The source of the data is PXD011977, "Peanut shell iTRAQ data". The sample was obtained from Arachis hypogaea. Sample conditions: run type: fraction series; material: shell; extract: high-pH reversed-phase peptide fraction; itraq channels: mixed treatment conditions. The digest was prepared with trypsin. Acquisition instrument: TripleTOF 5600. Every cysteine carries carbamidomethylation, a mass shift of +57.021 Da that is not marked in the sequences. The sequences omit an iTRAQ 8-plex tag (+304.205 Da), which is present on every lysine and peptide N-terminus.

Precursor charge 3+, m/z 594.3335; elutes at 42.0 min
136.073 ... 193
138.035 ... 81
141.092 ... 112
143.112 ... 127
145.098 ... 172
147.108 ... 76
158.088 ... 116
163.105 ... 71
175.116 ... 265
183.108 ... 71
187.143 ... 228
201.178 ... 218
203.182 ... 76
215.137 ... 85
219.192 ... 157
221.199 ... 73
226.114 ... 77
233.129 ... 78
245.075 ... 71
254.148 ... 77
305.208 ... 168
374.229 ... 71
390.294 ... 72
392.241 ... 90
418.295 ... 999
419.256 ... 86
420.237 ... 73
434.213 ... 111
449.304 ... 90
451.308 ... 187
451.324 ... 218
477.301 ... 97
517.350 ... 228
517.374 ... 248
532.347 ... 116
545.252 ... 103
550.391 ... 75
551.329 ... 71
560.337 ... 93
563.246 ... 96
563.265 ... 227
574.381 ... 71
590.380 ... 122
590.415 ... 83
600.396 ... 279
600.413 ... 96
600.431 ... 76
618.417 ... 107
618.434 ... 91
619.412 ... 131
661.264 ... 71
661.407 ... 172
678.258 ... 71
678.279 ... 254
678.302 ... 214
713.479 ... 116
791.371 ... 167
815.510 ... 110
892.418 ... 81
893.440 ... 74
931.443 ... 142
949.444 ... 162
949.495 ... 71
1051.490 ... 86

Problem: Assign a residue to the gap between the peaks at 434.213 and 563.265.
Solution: The two peaks differ by 129.052; this matches glutamate (E), residue mass 129.043.

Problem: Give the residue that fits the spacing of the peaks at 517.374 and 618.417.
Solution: gap=101.043; residue=threonine (T); residue mass=101.048

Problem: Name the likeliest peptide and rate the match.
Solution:
* LVTLTGTLDEQMR, 99%

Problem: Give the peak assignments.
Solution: 175.116 [y1+], 418.295 [b1+], 434.213 [y3+], 517.374 [b2+], 545.252 [y4-H2O+], 563.265 [y4+], 590.415 [a3+], 600.396 [b3-H2O+], 618.417 [b3+], 661.264 [y5-NH3+], 678.279 [y5+], 713.479 [b4-H2O+], 791.371 [y6+], 892.418 [y7+], 931.443 [y8-H2O+], 949.444 [y8+]

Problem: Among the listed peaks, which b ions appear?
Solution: b1, b2 and b3.

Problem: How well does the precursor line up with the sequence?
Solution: From the calculated m/z, 594.3309, an error of +4.4 ppm follows.

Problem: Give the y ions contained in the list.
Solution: y1, y3, y4, y5, y6, y7 and y8.